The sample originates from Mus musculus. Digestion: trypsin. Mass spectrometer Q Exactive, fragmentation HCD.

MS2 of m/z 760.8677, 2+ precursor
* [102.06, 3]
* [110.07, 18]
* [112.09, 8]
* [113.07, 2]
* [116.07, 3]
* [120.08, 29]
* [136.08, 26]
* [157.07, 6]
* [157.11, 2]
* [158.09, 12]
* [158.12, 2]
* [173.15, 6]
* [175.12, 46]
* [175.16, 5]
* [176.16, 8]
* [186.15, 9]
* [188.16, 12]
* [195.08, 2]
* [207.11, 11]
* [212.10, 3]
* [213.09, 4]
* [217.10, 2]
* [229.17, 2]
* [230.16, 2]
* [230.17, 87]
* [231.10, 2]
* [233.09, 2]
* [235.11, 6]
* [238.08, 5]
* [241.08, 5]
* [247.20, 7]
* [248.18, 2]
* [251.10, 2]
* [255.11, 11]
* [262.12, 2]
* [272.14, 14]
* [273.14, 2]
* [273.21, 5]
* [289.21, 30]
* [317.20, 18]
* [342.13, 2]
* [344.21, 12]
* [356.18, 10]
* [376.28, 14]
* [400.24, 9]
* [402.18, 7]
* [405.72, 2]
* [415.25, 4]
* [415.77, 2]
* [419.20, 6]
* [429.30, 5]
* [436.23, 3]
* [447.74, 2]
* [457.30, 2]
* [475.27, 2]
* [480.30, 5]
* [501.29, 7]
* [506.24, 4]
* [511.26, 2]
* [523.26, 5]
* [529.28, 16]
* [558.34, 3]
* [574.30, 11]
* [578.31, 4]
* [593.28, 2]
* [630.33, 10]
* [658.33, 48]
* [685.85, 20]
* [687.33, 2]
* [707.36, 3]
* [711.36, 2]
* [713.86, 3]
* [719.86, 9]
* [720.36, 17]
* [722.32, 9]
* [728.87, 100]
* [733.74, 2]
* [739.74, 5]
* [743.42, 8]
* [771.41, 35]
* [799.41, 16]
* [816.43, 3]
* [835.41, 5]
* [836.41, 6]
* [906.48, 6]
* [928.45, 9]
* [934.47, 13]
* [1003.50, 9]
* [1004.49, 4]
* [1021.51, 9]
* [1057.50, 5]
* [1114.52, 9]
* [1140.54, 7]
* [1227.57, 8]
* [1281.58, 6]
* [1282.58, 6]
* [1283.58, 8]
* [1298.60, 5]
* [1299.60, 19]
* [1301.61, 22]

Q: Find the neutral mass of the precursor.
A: The value is 1519.721 Da, the product of (m/z − 1.00728) and 2.

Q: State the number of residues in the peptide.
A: 10 residues.

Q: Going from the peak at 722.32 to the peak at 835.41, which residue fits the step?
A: That is a gap of 113.09, so it matches leucine or isoleucine (L/I) (residue mass 113.08).

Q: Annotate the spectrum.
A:
175.12	y1 +R
436.23	y3 +FN
523.26	y4 +S
799.41	y6 +LY
928.45	y7 +E
1057.50	y8 +E
317.20	b1 +[TMT6plex]-S
593.28	b3 +M[Oxidation]E
722.32	b4 +E
835.41	b5 +L
157.11	y1-H2O
158.09	y1-NH3
272.14	y2-NH3
419.20	y3-NH3
506.24	y4-NH3
1140.54	y9-CH4SO
400.24	b2-CH4SO
529.28	b3-CH4SO
658.33	b4-CH4SO
771.41	b5-CH4SO
934.47	b6-CH4SO
1021.51	b7-CH4SO
289.21	a1
728.87	parent-CH4SO++
511.26	int(LYSF)
102.06	immonium E
112.09	immonium R-NH3
120.08	immonium F
136.08	immonium Y
230.17	cleaved tag

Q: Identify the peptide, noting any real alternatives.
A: [TMT6plex]-SM[Oxidation]EELYSFNR, 0.99

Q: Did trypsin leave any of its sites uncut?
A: Zero missed sites.

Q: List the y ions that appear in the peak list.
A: y1, y3, y4, y6, y7 and y8.

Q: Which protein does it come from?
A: Uncharacterized protein C4orf54 homolog (E0CYV9), residues 1255 to 1264.